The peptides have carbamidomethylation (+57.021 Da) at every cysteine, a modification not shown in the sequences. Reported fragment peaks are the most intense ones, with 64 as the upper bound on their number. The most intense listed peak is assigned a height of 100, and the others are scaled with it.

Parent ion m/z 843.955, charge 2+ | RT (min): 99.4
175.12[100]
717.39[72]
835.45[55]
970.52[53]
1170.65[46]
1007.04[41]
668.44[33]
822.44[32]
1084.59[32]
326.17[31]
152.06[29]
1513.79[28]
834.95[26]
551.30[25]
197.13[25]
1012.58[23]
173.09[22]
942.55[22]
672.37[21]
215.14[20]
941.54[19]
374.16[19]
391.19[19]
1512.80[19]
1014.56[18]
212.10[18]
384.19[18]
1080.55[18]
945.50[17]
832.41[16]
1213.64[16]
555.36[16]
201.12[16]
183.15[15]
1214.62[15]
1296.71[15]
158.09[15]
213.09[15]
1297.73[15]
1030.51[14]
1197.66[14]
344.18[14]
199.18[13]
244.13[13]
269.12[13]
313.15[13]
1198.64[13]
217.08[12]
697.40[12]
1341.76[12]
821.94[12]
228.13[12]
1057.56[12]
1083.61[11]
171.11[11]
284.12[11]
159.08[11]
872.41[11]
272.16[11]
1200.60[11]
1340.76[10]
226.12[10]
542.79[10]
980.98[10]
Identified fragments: 158.09: y(1)-NH3; 175.12: y(1); 197.13: b(2)-H2O; 215.14: b(2); 217.08: int. SE; 228.13: int. NL; 326.17: b(3)-H2O; 344.18: b(3); 374.16: y(3)-NH3; 391.19: y(3); 542.79: b(9)++; 551.30: y(9)++; 672.37: y(11)++; 717.39: y(6); 832.41: y(7); 834.95: precursor-H2O++; 835.45: precursor-NH3++; 945.50: y(8); 970.52: b(8); 1296.71: b(11); 1512.80: b(13); 1513.79: b(13) isotope
Top hit: LTEIERLDNLVSER (99%)
Elemental formula: C71H123N21O26
Theoretical neutral mass: 1685.8948 Da
Matched intensity: 46%
Backbone bonds with an ion: 9 of 13
Protein: Multidrug resistance efflux pump, putative (SPO0645, Q5LVQ5)
Protein positions: 172-185
Precursor neutral mass: 1685.895 Da
Stretches of unproven order: L1-T2, I4-E5, L10-V11, S12-E13

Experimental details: The study covers Alteromonas macleodii and Ruegeria pomeroyi DSS-3. Sample details: strain: DSS-3; material: cells; medium: glucose + acetate. Cleavage enzyme: trypsin. The instrument was Orbitrap Fusion.